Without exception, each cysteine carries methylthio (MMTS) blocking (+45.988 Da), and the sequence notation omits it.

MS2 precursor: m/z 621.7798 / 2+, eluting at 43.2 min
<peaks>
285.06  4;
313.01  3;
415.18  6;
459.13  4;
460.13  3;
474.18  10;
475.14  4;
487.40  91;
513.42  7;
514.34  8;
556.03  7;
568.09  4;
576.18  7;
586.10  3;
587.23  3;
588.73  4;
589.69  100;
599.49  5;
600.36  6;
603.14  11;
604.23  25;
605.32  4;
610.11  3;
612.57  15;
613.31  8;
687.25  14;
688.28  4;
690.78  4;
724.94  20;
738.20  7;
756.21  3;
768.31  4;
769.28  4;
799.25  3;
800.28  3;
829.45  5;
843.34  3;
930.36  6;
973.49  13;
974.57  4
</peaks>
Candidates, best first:
* CYSGVSIPQDK 95%
Monoisotopic mass: 1241.5420 Da
Precursor error: +2.4 ppm
Share of listed intensity explained: 39%
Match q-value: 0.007
Measured neutral mass: 1241.545 Da
Residues whose order the peaks leave open: C1-Y2, G4-V5, P8-K11
Peak labels:
<peaks>
285.06  4 a2;
313.01  3 b2;
415.18  6 ?;
459.13  4 ?;
460.13  3 ?;
474.18  10 ?;
475.14  4 ?;
487.40  91 y4;
513.42  7 ?;
514.34  8 ?;
556.03  7 b5;
568.09  4 ?;
576.18  7 ?;
586.10  3 ?;
587.23  3 ?;
588.73  4 ?;
589.69  100 ?;
599.49  5 ?;
600.36  6 y5;
603.14  11 ?;
604.23  25 ?;
605.32  4 ?;
610.11  3 ?;
612.57  15 parent-H2O^2;
613.31  8 ?;
687.25  14 y6;
688.28  4 y6 isotope;
690.78  4 ?;
724.94  20 ?;
738.20  7 b7-H2O;
756.21  3 b7;
768.31  4 y7-H2O;
769.28  4 y7-NH3;
799.25  3 ?;
800.28  3 ?;
829.45  5 ?;
843.34  3 y8;
930.36  6 y9;
973.49  13 ?;
974.57  4 ?
</peaks>

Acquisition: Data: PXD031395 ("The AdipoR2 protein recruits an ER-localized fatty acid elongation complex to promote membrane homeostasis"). Organisms in this study: Caenorhabditis elegans and Homo sapiens. The sample: material: whole worms; genotype: HA::PAQR-2 (endogenous tag); extract: anti-HA immunoprecipitate; method: Orbitrap Fusion, CID ion trap. Proteolytic enzyme: trypsin. The technique used to fragment the peptides was CID. Fragments were measured at unit resolution, so match them within 0.5 m/z.